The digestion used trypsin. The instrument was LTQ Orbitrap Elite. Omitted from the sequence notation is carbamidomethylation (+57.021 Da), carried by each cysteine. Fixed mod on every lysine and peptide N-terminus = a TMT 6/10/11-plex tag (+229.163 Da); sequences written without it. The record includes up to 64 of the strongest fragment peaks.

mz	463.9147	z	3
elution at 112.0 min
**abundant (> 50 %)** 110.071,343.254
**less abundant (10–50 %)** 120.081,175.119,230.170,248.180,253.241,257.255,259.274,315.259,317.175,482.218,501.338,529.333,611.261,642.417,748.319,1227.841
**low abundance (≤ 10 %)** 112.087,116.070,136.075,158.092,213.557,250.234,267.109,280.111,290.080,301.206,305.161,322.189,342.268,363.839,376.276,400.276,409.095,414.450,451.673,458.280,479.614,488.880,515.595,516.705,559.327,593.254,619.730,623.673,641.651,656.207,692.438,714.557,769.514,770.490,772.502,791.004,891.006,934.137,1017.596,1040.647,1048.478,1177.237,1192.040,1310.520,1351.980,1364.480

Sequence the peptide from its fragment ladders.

Neutral mass 1388.722 Da (precursor m/z 463.9147, 3+).

y fragments, read from the C-terminus, starting with one water and one proton (19.018):
y1 175.119: +156.101 = R
y2 322.189: +147.070 = F
y3 482.218: +160.029 = C(+57.02)
y4 611.261: +129.043 = E
y5 748.319: +137.058 = H
Intact peptide (MH+) less the final y ion: 641.41 = residues not identified by this step

b ladder as read from the N-terminus, with a proton (1.007) as the base:
b1 343.254: +342.247 = L/I with the terminal +229.16
b2 529.333: +186.079 = W
b3 642.417: +113.084 = L/I

LWIHECFR matches; calculated mass 1388.723 Da. The ladders do not distinguish L from I.

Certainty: 0.99
Fragment ions: imm. H = 110.07, imm. R-NH3 = 112.09, imm. F = 120.08, y1-NH3 = 158.09, y1 = 175.12, cleaved tag = 230.17, internal-HE = 267.11, internal-EC = 290.08, y2-NH3 = 305.16, a1 = 315.26, y2 = 322.19, b1 = 343.25, y3 = 482.22, a2 = 501.34, b2 = 529.33, y4-H2O = 593.25, y4 = 611.26, b3 = 642.42, y5 = 748.32